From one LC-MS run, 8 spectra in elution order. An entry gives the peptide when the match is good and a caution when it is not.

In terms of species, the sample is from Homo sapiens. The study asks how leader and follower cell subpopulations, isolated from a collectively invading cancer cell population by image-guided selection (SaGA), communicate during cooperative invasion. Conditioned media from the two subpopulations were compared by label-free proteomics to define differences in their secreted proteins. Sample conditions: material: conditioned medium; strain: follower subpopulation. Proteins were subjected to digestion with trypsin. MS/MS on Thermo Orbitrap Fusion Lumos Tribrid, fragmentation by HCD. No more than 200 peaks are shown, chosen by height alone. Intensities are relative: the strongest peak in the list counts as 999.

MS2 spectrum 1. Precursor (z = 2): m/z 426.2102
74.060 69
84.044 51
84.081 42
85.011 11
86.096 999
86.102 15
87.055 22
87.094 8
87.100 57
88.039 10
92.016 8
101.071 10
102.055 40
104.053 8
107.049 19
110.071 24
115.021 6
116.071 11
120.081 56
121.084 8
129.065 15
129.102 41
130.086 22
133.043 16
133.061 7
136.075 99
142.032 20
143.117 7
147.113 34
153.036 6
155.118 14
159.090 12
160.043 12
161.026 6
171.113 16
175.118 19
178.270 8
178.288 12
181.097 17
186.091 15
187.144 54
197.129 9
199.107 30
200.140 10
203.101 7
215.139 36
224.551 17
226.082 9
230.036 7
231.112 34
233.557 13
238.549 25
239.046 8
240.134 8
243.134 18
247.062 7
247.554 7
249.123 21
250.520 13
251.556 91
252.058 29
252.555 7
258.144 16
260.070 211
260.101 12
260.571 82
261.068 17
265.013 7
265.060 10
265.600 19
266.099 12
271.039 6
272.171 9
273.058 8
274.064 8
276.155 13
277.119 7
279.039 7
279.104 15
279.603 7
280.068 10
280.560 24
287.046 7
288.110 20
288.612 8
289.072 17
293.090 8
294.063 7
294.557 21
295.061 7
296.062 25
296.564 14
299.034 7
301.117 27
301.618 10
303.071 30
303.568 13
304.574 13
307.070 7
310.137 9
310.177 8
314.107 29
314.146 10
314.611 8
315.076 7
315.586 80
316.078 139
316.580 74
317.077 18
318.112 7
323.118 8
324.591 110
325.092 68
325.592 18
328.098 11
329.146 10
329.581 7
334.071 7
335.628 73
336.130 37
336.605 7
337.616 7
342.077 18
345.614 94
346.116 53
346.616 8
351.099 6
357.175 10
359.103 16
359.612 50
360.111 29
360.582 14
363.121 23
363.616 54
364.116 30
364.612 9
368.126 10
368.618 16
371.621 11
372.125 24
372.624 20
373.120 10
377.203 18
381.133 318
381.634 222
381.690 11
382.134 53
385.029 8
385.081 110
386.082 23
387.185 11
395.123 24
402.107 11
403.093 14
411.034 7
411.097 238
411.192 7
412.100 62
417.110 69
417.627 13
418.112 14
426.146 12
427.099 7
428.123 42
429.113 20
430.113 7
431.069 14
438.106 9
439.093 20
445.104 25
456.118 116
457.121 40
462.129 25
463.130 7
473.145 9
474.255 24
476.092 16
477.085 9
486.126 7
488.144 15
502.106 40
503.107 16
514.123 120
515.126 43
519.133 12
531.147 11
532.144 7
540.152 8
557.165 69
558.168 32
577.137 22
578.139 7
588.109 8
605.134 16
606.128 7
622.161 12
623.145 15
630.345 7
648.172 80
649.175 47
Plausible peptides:
* EFTPTEK 55%
Precursor neutral mass: 850.406 Da
Peak labels: 74.060 [imm T]; 120.081 [imm F]; 84.044 [imm E-H2O]; 84.081 [imm K-NH3]; 129.102 [y1-H2O]; 102.055 [a1]; 147.113 [y1]; 474.255 [y4]; 130.086 [y1-NH3]; 249.123 [a2]; 377.203 [y3]; 258.144 [y2-H2O]; 276.155 [y2]; 121.084 [imm F 13C]; 277.119 [b2]

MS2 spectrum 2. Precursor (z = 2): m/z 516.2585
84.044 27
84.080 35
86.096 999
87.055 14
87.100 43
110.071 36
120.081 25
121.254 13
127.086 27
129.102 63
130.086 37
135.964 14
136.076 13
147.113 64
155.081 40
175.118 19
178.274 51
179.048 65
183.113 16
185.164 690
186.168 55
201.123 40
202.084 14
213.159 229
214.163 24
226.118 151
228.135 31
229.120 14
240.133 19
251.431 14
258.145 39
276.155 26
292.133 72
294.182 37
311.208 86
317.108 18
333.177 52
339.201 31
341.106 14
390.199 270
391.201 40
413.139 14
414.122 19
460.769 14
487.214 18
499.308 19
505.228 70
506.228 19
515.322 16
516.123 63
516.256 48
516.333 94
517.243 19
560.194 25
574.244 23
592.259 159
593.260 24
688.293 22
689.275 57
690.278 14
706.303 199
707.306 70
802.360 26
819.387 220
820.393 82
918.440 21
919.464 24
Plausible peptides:
* EKGVNNGGEK 85%
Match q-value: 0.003; Precursor neutral mass: 1030.502 Da
Peak labels: 390.199 [y4]; 147.113 [y1]; 129.102 [y1-H2O]; 333.177 [y3]; 516.256 [precursor^2]; 391.201 [y4 13C]; 258.145 [b2]; 130.086 [y1-NH3]; 84.080 [imm K-NH3]; 84.044 [imm E-H2O]; 276.155 [y2]; 240.133 [b2-H2O]; 487.214 [y5-NH3]; 87.055 [imm N]

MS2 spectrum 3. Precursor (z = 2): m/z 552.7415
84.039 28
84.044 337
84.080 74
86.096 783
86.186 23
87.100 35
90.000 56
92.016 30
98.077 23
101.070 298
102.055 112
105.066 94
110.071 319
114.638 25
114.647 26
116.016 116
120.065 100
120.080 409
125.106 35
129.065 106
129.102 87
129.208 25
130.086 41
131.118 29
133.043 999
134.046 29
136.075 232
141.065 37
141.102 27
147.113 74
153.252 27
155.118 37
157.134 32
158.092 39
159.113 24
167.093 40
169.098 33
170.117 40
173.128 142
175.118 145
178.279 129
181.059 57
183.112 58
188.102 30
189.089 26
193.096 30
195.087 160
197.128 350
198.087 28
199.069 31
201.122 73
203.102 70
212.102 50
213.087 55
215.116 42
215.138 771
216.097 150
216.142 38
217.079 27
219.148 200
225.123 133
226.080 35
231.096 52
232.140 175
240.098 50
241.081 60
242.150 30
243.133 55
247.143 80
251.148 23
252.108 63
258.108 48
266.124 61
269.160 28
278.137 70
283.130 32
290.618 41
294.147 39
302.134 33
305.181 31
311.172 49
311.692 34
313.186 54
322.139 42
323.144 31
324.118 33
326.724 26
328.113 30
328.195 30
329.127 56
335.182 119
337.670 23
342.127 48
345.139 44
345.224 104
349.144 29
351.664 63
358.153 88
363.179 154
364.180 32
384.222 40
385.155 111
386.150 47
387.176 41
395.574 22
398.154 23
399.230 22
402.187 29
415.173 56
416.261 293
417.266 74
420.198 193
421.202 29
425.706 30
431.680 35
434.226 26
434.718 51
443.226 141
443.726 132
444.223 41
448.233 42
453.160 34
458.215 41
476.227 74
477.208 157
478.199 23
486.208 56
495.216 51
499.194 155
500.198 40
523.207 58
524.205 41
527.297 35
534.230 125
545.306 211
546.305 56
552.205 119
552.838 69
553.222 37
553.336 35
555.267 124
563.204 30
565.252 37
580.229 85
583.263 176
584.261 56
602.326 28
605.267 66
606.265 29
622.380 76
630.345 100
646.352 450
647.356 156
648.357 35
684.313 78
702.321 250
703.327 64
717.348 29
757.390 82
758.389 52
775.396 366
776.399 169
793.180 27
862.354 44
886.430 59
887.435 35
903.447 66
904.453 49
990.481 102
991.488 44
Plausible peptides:
* EIC(cam)PAGHGYT 90%
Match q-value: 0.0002; Precursor neutral mass: 1103.468 Da
Peak labels: 133.043 [imm C(cam)]; 86.096 [imm L/I]; 215.138 [a2]; 84.044 [imm E-H2O]; 110.071 [imm H]; 702.321 [y7]; 136.075 [imm Y]; 420.198 [int. PAGHG]; 583.263 [int. PAGHGY]; 477.208 [y4]; 363.179 [int. PAGH]; 225.123 [b2-H2O]; 534.230 [y5]; 102.055 [a1]; 385.155 [b3-H2O]; 120.065 [y1]; 358.153 [int. HGY]; 684.313 [y7-H2O]; 605.267 [y6]; 703.327 [y7 13C]; 351.664 [y7^2]; 252.108 [int. GHG]; 266.124 [int. AGH]; 415.173 [int. GHGY]; 329.127 [int. C(cam)PA]; 243.133 [b2]; 386.150 [int. C(cam)PAG]; 862.354 [y8]; 322.139 [y3-H2O]; 216.142 [a2 13C]; 431.680 [y8^2]; 87.100 [imm L/I 13C]; 283.130 [y2]; 364.180 [int. PAGH 13C]; 323.144 [int. AGHG]; 134.046 [imm C(cam) 13C]; 606.265 [y6 13C]; 421.202 [int. PAGHG 13C]

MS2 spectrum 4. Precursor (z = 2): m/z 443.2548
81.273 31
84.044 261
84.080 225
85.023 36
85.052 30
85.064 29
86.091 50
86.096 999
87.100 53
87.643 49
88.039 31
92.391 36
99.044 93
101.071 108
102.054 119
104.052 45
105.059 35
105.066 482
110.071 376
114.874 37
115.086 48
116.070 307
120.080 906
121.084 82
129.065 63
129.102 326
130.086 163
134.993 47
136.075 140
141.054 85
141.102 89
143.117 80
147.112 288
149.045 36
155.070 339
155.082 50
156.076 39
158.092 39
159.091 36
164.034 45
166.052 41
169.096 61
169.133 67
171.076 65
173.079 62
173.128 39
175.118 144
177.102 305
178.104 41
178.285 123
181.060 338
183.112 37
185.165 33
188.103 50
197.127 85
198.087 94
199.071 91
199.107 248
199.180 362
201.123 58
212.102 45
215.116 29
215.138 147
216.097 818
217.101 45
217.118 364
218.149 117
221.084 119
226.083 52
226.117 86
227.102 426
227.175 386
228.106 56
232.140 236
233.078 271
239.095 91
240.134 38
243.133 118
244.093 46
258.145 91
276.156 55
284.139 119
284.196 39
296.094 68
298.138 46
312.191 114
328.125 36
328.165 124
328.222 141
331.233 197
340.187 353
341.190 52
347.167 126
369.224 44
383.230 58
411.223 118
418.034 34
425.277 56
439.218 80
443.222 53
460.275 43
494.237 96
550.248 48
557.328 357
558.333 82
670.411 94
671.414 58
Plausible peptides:
* SQIPELAK 99%
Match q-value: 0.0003; Precursor neutral mass: 884.495 Da
Peak labels: 86.096 [imm L/I]; 216.097 [b2]; 557.328 [y5]; 340.187 [int. IPE]; 129.102 [y1-H2O]; 147.112 [y1]; 84.044 [imm E-H2O]; 84.080 [imm K-NH3]; 331.233 [y3]; 130.086 [y1-NH3]; 102.054 [imm E]; 411.223 [int. PELA]; 218.149 [y2]; 101.071 [imm Q]; 198.087 [b2-H2O]; 670.411 [y6]; 199.071 [b2-NH3]; 558.333 [y5 13C]; 201.123 [y2-NH3]; 671.414 [y6 13C]; 87.100 [imm L/I 13C]; 341.190 [int. IPE 13C]; 188.103 [a2]; 217.101 [b2 13C]; 460.275 [y4]

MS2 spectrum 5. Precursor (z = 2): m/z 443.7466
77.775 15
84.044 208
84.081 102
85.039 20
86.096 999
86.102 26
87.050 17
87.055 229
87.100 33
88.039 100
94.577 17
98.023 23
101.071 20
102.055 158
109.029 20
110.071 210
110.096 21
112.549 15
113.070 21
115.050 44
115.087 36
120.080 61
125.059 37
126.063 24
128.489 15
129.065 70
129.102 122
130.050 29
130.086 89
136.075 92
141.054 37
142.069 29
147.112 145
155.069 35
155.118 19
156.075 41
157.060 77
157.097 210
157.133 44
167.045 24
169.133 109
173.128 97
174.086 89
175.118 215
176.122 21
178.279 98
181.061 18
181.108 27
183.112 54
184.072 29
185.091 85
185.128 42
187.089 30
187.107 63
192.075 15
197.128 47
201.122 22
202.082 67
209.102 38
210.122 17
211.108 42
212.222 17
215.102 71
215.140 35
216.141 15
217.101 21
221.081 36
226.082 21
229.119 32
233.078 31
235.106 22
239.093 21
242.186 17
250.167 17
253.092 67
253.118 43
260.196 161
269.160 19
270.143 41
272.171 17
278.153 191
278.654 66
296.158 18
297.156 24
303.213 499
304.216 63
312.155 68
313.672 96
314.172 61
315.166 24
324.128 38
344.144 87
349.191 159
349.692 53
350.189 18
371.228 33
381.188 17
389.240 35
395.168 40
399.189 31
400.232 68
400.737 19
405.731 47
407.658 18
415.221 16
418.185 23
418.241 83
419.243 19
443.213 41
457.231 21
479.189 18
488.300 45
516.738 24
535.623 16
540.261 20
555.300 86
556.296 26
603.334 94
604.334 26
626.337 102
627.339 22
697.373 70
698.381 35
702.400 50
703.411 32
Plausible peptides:
* SPVDVELK 98%
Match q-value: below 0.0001; Precursor neutral mass: 885.479 Da
Peak labels: 86.096 [imm L/I]; 157.097 [a2]; 84.044 [imm E-H2O]; 260.196 [y2]; 102.055 [imm E]; 147.112 [y1]; 129.102 [y1-H2O]; 84.081 [imm K-NH3]; 88.039 [imm D]; 603.334 [y5]; 130.086 [y1-NH3]; 344.144 [int. DVE]; 185.091 [b2]; 400.232 [y7^2]; 312.155 [int. PVD]; 314.172 [int. VDV]; 702.400 [y6]; 488.300 [y4]; 443.213 [int. VDVE]; 389.240 [y3]; 371.228 [y3-H2O]; 399.189 [b4]; 604.334 [y5 13C]; 457.231 [int. DVEL]; 400.737 [y7^2 13C]; 242.186 [y2-H2O]

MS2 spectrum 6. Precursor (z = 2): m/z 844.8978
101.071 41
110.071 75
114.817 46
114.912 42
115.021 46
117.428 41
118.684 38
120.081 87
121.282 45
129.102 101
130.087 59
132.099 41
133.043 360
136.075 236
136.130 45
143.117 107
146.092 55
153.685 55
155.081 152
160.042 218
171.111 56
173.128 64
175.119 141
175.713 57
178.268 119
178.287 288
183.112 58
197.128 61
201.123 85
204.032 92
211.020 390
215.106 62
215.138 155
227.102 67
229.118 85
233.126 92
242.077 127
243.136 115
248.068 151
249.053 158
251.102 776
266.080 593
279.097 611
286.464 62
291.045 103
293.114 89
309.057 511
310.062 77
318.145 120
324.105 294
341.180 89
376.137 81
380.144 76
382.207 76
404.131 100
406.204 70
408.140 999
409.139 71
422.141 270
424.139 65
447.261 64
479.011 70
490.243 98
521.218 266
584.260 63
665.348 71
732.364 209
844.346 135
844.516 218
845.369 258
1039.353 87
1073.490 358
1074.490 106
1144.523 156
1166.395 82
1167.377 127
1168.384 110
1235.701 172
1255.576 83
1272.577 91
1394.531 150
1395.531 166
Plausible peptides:
* YPGVQAPEDLEWER 90%
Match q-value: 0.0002; Precursor neutral mass: 1687.781 Da
Peak labels: 1073.490 [y8]; 136.075 [imm Y]; 732.364 [y5]; 1144.523 [y9]; 175.119 [y1]; 318.145 [b3]; 1074.490 [y8 13C]; 490.243 [y3]; 233.126 [a2]; 1272.577 [y10]; 1255.576 [y10-NH3]; 101.071 [imm Q]

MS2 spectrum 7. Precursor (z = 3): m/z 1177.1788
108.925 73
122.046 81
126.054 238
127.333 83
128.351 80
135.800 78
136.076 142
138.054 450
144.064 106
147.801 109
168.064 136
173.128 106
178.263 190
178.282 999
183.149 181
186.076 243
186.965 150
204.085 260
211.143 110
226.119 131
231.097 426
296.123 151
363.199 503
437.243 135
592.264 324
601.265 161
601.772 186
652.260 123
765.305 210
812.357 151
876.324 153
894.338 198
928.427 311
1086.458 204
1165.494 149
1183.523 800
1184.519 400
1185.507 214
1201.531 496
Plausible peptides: no reliable match
Precursor neutral mass: 3528.515 Da

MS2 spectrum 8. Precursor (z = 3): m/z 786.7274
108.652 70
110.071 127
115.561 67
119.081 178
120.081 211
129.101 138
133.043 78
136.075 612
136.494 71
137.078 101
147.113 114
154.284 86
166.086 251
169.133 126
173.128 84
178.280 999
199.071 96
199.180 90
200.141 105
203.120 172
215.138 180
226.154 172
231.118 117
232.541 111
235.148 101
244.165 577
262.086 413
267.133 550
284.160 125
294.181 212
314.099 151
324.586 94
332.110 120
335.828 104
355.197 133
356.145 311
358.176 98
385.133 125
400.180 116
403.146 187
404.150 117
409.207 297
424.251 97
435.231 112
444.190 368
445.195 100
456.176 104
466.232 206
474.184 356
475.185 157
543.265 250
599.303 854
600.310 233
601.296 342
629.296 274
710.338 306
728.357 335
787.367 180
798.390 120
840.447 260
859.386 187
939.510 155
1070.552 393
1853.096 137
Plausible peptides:
* TC(cam)ISVPPVDGYVMVLQPEEPK 90%
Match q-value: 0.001; Precursor neutral mass: 2357.160 Da
Peak labels: 599.303 [y5]; 136.075 [imm Y]; 244.165 [y2]; 262.086 [b2]; 1070.552 [y9]; 444.190 [b4-H2O]; 356.145 [int. PEE]; 710.338 [y6-NH3]; 409.207 [int. PPVD]; 629.296 [int. PPVDGY]; 840.447 [y7]; 543.265 [b5-H2O]; 600.310 [y5 13C]; 294.181 [int. VPP]; 466.232 [int. PPVDG]; 226.154 [y2-H2O]; 939.510 [y8]; 129.101 [y1-H2O]; 355.197 [y3-H2O]; 284.160 [int. SVP]; 147.113 [y1]; 137.078 [imm Y 13C]; 445.195 [b4-H2O 13C]; 133.043 [imm C(cam)]